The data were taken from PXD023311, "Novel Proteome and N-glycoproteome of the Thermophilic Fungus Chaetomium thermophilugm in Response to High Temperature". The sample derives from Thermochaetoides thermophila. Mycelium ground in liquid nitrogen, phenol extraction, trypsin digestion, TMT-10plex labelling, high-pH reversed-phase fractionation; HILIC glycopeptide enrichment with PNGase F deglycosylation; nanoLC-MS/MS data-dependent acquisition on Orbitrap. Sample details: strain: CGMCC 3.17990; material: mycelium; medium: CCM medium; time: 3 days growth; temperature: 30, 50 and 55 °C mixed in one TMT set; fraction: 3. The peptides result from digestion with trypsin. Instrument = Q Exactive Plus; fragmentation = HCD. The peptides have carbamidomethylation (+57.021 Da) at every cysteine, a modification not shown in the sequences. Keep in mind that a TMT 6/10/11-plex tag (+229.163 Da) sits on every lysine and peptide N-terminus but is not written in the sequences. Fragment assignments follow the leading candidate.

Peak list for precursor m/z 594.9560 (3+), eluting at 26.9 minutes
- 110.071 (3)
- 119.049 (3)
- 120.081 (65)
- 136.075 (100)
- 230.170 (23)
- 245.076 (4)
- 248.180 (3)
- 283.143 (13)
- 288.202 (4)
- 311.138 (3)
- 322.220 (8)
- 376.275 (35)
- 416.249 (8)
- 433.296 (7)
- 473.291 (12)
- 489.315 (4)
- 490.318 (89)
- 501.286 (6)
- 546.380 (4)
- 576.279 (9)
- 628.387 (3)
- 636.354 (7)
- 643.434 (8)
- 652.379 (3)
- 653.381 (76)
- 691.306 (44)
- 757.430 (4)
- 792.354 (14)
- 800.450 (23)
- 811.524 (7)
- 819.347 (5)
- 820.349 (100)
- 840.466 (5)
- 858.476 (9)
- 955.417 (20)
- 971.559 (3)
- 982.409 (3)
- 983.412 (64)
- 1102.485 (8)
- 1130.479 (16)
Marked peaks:
y1	376.275
y2	490.318
y3	653.381
y4	800.450
b1	416.249
b2	576.279
b3	691.306
b4	820.349
b5	983.412
b6	1130.479
y2-NH3	473.291
y3-NH3	636.354
a4	792.354
a5	955.417
a6	1102.485
DE internal	245.076
YF-CO internal	283.143
YF internal	311.138
Imm-F	120.081
Imm-Y	136.075
whole tag	230.170
Best hit: WCDEYFYNK
Certainty: near certain
Also possible: none found
Precursor error: -1.5 ppm; Share of listed intensity explained: 89%; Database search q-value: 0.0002; Source protein: coproporphyrinogen oxidase (CTHT_0005000, G0RY10); Residues: 200-208; Species: Chaetomium thermophilum; Measured neutral mass: 1781.846 Da